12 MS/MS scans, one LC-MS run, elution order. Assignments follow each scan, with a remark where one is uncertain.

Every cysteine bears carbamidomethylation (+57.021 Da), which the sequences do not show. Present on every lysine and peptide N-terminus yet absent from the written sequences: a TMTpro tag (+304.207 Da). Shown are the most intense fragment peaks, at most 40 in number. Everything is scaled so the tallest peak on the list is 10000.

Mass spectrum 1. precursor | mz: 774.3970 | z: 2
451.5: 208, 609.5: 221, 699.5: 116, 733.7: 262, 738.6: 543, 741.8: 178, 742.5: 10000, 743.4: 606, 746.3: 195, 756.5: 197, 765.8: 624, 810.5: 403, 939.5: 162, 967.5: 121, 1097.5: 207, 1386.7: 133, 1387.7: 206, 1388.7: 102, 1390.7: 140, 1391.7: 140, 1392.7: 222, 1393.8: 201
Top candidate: M[+15.9949]ENDESAK
Assignment confidence: fairly confident, 90%
Fragment matches: y1 (451.5), y3 (609.5), y4 (738.6), b4 (810.5), b5 (939.5), b7 (1097.5)

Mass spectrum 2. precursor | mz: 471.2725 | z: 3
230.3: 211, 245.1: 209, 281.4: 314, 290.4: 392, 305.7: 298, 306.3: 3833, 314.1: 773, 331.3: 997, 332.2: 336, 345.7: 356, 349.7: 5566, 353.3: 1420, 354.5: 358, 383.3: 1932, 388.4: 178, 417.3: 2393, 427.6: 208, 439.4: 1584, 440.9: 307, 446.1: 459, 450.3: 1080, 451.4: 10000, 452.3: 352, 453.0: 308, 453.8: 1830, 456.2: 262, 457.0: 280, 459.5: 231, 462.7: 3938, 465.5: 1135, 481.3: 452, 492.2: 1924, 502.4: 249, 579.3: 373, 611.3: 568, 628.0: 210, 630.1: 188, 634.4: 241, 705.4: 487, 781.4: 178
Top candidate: EEAAQQK
Assignment confidence: fairly confident, 90%
Fragment matches: b4++ (353.3), b5++ (417.3), y1 (451.4), y1 isotope (452.3), prec-H2O+++ (465.5), y2 (579.3), b3 (634.4), b4 (705.4)

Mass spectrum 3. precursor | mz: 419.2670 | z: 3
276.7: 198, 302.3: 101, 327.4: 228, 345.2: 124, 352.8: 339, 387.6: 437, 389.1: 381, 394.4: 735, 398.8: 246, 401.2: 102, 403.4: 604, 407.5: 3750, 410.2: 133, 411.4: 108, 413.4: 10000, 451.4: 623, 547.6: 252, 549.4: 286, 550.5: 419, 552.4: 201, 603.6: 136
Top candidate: GLGATTK
Assignment confidence: fairly confident, 95%
Fragment matches: y3++ (327.4), b5++ (352.8), b6-H2O++ (394.4), b6++ (403.4), prec-H2O+++ (413.4), y1 (451.4), y2 (552.4)

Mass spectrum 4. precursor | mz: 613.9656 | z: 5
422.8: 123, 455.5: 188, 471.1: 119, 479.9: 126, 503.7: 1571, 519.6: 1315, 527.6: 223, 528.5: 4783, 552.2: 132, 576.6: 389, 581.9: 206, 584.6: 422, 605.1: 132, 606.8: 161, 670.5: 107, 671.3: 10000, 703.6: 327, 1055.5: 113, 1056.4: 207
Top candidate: EVDSKPVSQKPPPPSEK
Assignment confidence: tentative, 60%
Fragment matches: y7-H2O++ (519.6), y7++ (528.5), b5++ (584.6), b10+++ (671.3), b11+++ (703.6)

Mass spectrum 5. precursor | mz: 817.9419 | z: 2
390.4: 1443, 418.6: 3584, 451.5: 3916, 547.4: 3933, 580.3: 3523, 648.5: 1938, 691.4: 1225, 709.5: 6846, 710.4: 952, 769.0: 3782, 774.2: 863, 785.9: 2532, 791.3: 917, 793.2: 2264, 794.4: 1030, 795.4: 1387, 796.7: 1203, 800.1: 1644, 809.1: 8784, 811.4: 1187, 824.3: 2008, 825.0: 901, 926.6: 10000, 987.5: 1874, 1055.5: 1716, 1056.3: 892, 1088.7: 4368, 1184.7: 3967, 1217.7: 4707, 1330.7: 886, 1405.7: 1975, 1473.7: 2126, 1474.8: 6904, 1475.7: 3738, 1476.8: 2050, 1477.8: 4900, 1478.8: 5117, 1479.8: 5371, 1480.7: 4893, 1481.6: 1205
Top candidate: LETYDEEK
Assignment confidence: confident, 99%
Fragment matches: a1 (390.4), b1 (418.6), y1 (451.5), b2 (547.4), y2 (580.3), b3 (648.5), y3-H2O (691.4), y3 (709.5), y3 isotope (710.4), prec-H2O++ (809.1), b4 (811.4), y4 (824.3), b5 (926.6), y5 (987.5), b6 (1055.5), b6 isotope (1056.3), y6 (1088.7), b7 (1184.7), y7 (1217.7)

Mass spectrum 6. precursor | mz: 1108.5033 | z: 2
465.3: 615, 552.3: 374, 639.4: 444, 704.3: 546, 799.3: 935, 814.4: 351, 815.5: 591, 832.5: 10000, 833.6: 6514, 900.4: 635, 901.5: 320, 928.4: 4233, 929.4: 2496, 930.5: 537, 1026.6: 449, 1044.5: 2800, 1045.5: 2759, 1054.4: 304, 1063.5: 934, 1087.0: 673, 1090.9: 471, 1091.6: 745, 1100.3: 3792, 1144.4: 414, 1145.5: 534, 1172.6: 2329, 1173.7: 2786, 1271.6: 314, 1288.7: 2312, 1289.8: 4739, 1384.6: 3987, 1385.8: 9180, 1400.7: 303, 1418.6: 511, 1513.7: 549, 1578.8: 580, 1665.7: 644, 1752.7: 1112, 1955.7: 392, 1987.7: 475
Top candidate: CSSCEPFPDGATNNLSR
Assignment confidence: confident, 99%
Fragment matches: b1 (465.3), b2 (552.3), b3 (639.4), y6 (704.3), b4 (799.3), y8-H2O (814.4), y8-NH3 (815.5), y8 (832.5), y8 isotope (833.6), a5 (900.4), b5 (928.4), b5 isotope (929.4), y10-H2O (1026.6), y10 (1044.5), a7 (1144.4), b7 (1172.6), y11-H2O (1173.7), y12-NH3 (1271.6), y12 (1288.7), b9 (1384.6), y13-NH3 (1400.7)

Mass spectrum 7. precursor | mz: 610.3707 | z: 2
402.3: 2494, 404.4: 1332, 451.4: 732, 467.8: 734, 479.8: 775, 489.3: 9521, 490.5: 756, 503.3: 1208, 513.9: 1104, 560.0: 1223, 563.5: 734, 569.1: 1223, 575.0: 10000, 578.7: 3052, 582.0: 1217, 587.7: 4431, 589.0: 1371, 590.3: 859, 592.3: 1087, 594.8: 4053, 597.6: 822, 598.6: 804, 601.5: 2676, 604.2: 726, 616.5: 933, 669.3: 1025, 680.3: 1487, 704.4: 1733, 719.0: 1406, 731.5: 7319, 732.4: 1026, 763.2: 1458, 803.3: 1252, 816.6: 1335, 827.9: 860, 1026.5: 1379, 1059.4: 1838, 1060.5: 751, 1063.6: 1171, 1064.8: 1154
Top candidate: VVIDLGGSR
Assignment confidence: fairly confident, 95%
Fragment matches: b1 (404.4), y5 (489.3), y5 isotope (490.5), b2 (503.3), prec-H2O++ (601.5), y6 (604.2), b3 (616.5), b4 (731.5), b4 isotope (732.4), y8 (816.6)

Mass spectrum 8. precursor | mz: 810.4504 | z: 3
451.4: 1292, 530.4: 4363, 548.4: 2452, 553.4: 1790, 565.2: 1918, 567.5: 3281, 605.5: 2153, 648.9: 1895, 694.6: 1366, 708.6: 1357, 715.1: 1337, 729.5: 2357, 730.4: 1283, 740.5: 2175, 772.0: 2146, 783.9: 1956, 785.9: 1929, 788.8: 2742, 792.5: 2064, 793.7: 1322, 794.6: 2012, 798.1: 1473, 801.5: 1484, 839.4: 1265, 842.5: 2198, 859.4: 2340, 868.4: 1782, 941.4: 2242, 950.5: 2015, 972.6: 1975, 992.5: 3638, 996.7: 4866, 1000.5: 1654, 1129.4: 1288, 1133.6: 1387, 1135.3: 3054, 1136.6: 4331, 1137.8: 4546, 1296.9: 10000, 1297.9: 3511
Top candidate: GPAPLQQHPQVLLWEQQR
Assignment confidence: confident, 99%
Fragment matches: b3 (530.4), b8++ (567.5), y10++ (648.9), y11-H2O++ (708.6), b11++ (729.5), b5 (740.5), b12++ (785.9), y6-NH3 or b13++ (842.5), y6 (859.4), y15++ (950.5), y7 (972.6), b7 (996.7), b15++ (1000.5), b8 (1133.6), y10 (1296.9), y10 isotope (1297.9)

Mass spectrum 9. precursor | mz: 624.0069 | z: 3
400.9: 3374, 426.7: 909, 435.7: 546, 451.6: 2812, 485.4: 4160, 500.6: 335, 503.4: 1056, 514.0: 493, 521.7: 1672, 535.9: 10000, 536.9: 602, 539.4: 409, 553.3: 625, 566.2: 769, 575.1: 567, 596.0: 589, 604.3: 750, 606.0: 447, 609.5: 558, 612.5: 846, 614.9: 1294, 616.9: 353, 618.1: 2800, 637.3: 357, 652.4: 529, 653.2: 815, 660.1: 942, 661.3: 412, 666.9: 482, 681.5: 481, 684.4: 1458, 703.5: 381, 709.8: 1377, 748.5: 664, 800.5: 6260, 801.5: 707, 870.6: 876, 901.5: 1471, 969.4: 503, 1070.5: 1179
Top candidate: MGFTEVTPVTGASLR
Assignment confidence: fairly confident, 90%
Fragment matches: y8++ (400.9), y9++ (451.6), b6++ (485.4), y5 (503.4), b7++ (535.9), y6 (604.3), prec-H2O+++ (618.1), b10++ (684.4), y7 (703.5), b12++ (748.5), y8 (800.5), y8 isotope (801.5), b5 (870.6), y9 (901.5), b7 (1070.5)

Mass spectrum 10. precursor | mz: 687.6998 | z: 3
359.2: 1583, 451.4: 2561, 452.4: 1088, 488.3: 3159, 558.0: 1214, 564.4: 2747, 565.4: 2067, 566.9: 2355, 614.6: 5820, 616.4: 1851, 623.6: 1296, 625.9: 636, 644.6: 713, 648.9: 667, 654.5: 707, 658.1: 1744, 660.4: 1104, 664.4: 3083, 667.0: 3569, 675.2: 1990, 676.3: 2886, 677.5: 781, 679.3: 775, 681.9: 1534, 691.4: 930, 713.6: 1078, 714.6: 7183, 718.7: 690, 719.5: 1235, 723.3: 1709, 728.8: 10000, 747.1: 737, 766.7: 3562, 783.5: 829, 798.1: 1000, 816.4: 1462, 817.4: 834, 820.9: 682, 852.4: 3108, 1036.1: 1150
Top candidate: SFSELYTLSLQEPSR
Assignment confidence: fairly confident, 90%
Fragment matches: y3 (359.2), y4 (488.3), b7-H2O++ (558.0), b7++ (566.9), b8-H2O++ (614.6), y5 (616.4), b8++ (623.6), b9-H2O++ (658.1), b9++ (667.0), prec-H2O+++ (681.9), b10-H2O++ (714.6), y12++ (718.7), b10++ (723.3), y7 (816.4), y7 isotope (817.4), b12++ (852.4)

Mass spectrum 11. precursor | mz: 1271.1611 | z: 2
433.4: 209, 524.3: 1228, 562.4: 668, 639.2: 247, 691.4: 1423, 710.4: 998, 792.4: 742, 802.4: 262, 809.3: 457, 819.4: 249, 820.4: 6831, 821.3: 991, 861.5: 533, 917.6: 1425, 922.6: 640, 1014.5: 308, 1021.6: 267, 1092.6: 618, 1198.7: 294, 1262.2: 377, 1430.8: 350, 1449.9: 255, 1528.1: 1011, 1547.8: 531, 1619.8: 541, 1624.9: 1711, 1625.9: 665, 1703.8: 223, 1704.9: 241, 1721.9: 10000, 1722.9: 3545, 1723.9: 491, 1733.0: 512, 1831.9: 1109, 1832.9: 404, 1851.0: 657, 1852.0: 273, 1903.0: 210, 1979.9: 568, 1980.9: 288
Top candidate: GAEEEPPPPLQAVLVADSFDR
Assignment confidence: confident, 99%
Fragment matches: b2 (433.4), y4 (524.3), b3 (562.4), y5 (639.2), b4 (691.4), y6 (710.4), b5-H2O (802.4), y7 (809.3), b5 (820.4), b5 isotope (821.3), y16++ (861.5), y8 (922.6), b7 (1014.5), y9 (1021.6), y10 (1092.6), prec-H2O++ (1262.2), y13 (1430.8), b11 (1449.9), y14 (1528.1), b13 (1619.8), y15 (1624.9), y15 isotope (1625.9), y16-H2O (1703.8), y16 (1721.9), y16 isotope (1722.9), b14 (1733.0), b15 (1831.9), y17 (1851.0), y17 isotope (1852.0), b16 (1903.0), y18 (1979.9), y18 isotope (1980.9)

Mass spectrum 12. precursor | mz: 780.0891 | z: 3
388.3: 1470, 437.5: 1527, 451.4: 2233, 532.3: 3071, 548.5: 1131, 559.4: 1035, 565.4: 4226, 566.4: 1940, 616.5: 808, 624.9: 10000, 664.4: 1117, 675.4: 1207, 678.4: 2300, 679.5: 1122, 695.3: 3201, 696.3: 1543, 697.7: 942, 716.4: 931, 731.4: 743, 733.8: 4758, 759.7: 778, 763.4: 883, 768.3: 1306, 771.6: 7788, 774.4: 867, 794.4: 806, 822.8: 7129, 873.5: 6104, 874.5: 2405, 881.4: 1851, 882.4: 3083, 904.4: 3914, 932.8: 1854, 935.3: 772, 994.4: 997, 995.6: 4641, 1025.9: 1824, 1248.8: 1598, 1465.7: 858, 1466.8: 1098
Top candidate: LEQVVPAFQDLVYGWNR
Assignment confidence: fairly confident, 90%
Fragment matches: b5++ (437.5), y4 (532.3), b3 (675.4), y5 (695.3), y5 isotope (696.3), b10++ (716.4), y12++ (733.8), y6 (794.4), b12++ (822.8), b5 (873.5), b5 isotope (874.5), b13++ (904.4), b14++ (932.8), b15++ (1025.9), y12 (1465.7)

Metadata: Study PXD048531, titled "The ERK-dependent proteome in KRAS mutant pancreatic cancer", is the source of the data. Sample from Homo sapiens. The study maps ERK-dependent protein and phosphosite changes in KRAS mutant pancreatic cancer cell lines treated with the selective ERK1/2 inhibitor SCH772984 or DMSO for 1 and 24 h. Each cell line forms one TMTpro 16-plex set (quadruplicates per condition and time), fractionated by high-pH reversed phase and analysed for global proteome and Fe-NTA/TiO2-enriched phosphoproteome. Experimental condition: material: cultured cells; health: pancreatic ductal adenocarcinoma (KRAS mutant); extract: total peptides (global proteome); multiplexed conditions: SCH772984 1 uM vs vehicle (DMSO), 1 h and 24 h; fraction: 8. The digestion used trypsin. Instrument used: Orbitrap Fusion Lumos. Fragmentation used: CID. Low-resolution MS/MS; allow 0.5 m/z on fragment masses.